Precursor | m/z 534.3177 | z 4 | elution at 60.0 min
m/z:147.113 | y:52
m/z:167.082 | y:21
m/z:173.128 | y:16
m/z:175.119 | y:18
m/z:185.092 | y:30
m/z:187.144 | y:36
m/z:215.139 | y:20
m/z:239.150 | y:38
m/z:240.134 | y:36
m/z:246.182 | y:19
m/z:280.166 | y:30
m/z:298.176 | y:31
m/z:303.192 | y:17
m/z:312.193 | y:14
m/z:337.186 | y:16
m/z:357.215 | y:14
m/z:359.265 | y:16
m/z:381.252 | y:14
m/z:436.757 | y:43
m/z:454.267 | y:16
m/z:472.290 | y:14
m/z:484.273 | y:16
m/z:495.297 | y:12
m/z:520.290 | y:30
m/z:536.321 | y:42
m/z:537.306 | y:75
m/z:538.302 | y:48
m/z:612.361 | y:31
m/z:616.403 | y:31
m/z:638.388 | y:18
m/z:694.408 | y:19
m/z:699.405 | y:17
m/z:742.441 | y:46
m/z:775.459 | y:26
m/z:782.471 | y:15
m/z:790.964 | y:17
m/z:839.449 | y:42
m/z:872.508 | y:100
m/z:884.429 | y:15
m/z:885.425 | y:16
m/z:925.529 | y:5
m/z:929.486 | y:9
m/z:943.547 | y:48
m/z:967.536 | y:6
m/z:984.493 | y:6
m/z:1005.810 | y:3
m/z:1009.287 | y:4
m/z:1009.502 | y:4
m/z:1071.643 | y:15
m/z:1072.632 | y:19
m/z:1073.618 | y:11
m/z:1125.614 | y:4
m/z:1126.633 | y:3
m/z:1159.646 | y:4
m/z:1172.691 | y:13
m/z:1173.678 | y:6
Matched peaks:
872.508 y8
537.306 b5-17
147.113 y1
943.547 y9
742.441 y14^2+
436.757 y8^2+
536.321 y10^2+
239.150 b2-18
187.144 internal TL-28
240.134 b2-17
298.176 internal PSI
185.092 internal PS
280.166 internal PSI-18
775.459 y7
167.082 internal PS-18
215.139 internal TL
246.182 y2
638.388 internal PPTLTK
790.964 y15^2+
359.265 y3
337.186 b3-17
1071.643 y10
312.193 internal PTL
1172.691 y11
495.297 y14^3+
925.529 y9-18
Possible peptides: {"QKPSIPPTLTKAPSLTDLVK": 0.99}
Formula: C97H168N24O29
Theoretical neutral mass: 2133.2409 Da
Backbone bonds with an ion: 10 of 19
Residues the ladder does not order: Q1-I5, P7-L9, S14-D17

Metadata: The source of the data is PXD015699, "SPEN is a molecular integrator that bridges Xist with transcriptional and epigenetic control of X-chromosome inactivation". Taxon: Mus musculus. The sample: material: nuclear extract; extract: GFP-trap immunoprecipitate. Enzyme used for proteolysis: trypsin. Measured on Q Exactive HF-X (HCD).